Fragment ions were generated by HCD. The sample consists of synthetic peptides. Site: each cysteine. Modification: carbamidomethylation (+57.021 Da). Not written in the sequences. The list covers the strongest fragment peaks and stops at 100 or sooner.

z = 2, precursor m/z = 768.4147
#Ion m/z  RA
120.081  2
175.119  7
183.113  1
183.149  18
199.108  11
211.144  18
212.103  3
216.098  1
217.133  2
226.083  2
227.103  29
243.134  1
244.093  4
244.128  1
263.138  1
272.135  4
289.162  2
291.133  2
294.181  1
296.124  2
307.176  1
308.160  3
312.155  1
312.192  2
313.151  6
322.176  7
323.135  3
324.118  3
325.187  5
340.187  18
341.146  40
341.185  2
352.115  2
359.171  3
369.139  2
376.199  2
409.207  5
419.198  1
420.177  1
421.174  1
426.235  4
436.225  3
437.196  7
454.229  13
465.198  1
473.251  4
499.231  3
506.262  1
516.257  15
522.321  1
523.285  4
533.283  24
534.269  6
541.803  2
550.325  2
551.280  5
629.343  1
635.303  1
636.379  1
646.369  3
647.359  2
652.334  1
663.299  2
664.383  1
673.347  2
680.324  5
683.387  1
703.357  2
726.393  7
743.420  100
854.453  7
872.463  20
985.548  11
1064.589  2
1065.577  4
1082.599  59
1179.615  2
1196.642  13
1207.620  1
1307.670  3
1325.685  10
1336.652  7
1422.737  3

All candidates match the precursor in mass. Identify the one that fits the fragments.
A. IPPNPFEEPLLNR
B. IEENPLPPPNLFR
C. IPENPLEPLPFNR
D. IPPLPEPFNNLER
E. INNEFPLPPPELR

Result: C, IPENPLEPLPFNR. Matches (b and y ions) = 5 for A, 6 for B, 16 for C, 4 for D and 2 for E.

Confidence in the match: near certain
Annotated peaks: imm(F) at 120.08 | y(1) at 175.12 | a(2) at 183.15 | int. PE-CO at 199.11 | b(2) at 211.14 | int. NP at 212.10 | int. EN-CO at 216.10 | int. EN-H2O at 226.08 | int. PE at 227.10 | int. LE at 243.13 | int. EN at 244.09 | y(2)-NH3 at 272.14 | y(2) at 289.16 | a(3) at 312.19 | b(3)-H2O at 322.18 | int. PEN-H2O at 323.14 | int. NPL at 325.19 | b(3) at 340.19 | int. PEN at 341.15 | int. PFN at 359.17 | a(4) at 426.24 | b(4) at 454.23 | y(4)-NH3 at 516.26 | a(5) at 523.29 | y(4) at 533.28 | y(9)²⁺ at 541.80 | int. PLEPL at 550.33 | b(5) at 551.28 | y(5)-NH3 at 629.34 | y(5) at 646.37 | int. PENPLE at 680.32 | y(12)-NH3²⁺ at 703.36 | y(6)-NH3 at 726.39 | y(6) at 743.42 | y(7)-H2O at 854.45 | y(7) at 872.46 | y(8) at 985.55 | y(9)-H2O at 1064.59 | y(9)-NH3 at 1065.58 | y(9) at 1082.60 | y(10)-NH3 at 1179.62 | y(10) at 1196.64 | y(11)-H2O at 1307.67 | y(11) at 1325.69 | y(12) at 1422.74